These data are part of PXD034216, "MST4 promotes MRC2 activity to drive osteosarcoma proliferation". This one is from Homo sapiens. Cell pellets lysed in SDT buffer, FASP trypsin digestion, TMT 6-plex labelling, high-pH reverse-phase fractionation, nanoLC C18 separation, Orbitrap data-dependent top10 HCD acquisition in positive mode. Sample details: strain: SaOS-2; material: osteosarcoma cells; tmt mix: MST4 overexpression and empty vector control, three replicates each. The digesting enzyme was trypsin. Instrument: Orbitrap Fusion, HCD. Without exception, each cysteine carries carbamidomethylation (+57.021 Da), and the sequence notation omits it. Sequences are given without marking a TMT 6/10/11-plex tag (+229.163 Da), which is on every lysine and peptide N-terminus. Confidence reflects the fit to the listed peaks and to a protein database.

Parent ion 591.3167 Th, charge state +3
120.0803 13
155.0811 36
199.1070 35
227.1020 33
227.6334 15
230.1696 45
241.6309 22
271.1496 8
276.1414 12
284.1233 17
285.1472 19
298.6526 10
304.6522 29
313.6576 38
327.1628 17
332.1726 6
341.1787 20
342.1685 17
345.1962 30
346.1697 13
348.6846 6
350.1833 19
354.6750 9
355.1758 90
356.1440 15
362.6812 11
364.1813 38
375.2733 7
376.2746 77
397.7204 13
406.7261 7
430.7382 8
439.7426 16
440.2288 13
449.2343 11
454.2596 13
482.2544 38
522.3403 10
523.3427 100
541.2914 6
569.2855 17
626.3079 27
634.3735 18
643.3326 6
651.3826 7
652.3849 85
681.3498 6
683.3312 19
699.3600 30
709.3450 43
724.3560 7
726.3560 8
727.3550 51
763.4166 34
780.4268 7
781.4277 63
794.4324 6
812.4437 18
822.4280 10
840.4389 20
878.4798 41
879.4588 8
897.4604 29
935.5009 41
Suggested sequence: not identified
Neutral mass: 1770.928 Da